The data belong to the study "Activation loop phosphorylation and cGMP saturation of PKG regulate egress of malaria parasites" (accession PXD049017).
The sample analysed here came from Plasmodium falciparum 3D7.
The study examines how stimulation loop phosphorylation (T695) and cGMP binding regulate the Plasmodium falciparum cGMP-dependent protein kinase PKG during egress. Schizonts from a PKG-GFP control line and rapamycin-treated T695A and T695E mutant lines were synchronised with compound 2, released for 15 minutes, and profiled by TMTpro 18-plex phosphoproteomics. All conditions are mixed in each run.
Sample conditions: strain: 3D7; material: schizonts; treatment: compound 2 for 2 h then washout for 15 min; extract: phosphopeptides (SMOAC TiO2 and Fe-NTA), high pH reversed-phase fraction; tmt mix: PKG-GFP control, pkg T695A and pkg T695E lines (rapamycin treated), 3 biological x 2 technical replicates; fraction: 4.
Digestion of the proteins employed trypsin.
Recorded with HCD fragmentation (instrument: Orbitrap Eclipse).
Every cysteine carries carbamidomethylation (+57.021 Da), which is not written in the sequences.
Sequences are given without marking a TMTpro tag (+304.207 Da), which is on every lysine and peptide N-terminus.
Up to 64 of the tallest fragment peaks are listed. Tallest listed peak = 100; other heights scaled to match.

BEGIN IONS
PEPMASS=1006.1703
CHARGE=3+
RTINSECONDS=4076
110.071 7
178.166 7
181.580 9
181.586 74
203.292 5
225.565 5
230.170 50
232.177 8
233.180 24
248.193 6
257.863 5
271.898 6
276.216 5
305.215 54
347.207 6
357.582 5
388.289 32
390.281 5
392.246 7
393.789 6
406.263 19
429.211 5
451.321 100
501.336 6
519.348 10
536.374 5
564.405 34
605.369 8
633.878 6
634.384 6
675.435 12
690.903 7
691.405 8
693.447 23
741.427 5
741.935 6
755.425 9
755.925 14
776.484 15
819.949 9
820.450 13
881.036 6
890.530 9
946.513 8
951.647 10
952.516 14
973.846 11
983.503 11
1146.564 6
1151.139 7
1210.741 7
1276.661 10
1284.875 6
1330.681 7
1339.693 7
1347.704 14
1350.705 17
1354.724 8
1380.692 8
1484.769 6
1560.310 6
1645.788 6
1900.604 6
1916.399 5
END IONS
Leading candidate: TIKEEGNEES(ph)QENM(ox)ELK
Certainty: high, 99%
Molecular formula: C105[13C]21H210N25[15N]6O48PS
Error: -1.3 ppm
Bond coverage: 11 of 16
Protein match: U4/U6.U5 tri-snRNP-associated protein 2, putative (PF3D7_1317000, Q8I6Z8)
Residues: 393-409
Precursor neutral mass: 3015.489 Da
Fragment matches: y1 451.321 | tag ion 305.215 | y2 564.405 | y3 693.447 | b1 406.263 | y4-CH4SO 776.484 | b8^2 13C 755.925 | b9^2 13C 820.450 | y3-H2O 675.435 | b2 519.348 | b3 951.647 | b8^2 755.425 | y5-CH4SO 890.530 | b9^2 819.949 | b5^2 605.369 | b7^2 13C 691.405 | b7^2 690.903 | b6^2 13C 634.384 | b2-H2O 501.336 | b6^2 633.878